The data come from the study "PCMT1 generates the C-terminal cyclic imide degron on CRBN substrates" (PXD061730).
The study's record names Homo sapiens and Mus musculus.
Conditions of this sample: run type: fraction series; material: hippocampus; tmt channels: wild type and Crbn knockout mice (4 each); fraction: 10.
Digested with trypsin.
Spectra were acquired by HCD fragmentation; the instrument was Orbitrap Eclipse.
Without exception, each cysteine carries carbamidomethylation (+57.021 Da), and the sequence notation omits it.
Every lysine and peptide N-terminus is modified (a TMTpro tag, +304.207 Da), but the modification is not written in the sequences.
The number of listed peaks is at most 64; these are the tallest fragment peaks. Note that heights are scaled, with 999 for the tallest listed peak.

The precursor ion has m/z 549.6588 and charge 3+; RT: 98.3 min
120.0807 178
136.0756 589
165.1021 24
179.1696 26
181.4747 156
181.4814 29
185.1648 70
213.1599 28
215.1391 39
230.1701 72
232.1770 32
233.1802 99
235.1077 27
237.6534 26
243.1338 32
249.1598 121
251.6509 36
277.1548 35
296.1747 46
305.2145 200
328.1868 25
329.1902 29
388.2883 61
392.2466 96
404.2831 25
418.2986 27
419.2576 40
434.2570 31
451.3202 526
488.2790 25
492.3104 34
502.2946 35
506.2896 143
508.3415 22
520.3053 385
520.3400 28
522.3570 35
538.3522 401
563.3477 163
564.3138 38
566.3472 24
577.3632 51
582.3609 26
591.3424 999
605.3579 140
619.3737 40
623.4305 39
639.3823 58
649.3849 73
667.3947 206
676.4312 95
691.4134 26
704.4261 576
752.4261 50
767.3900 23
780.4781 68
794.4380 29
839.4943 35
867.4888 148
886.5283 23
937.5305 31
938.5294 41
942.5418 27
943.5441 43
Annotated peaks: imm Y 136.0756; int(LE-CO) 215.1391; int(LE) 243.1338; int(IY-CO) 249.1598; int(IY) 277.1548; tag ion 305.2145; b1 392.2466; y1 451.3202; a2 492.3104; b2-H2O 502.2946; b2 520.3053; y2-H2O 520.3400; y2 538.3522; a3 563.3477; b3 591.3424; y3-H2O 649.3849; y3 667.3947; a4 676.4312; b4 704.4261; y4 780.4781; a5 839.4943; b5 867.4888; y5 943.5441
Potential peptides:
  SQAIYLESK, high
Mods: only the fixed ones; Elemental formula: C62[13C]14H125N13[15N]4O22; Calculated monoisotopic mass: 1645.9536 Da; Intensity explained: 71%; Measured neutral mass: 1645.955 Da; Order taken from the database: none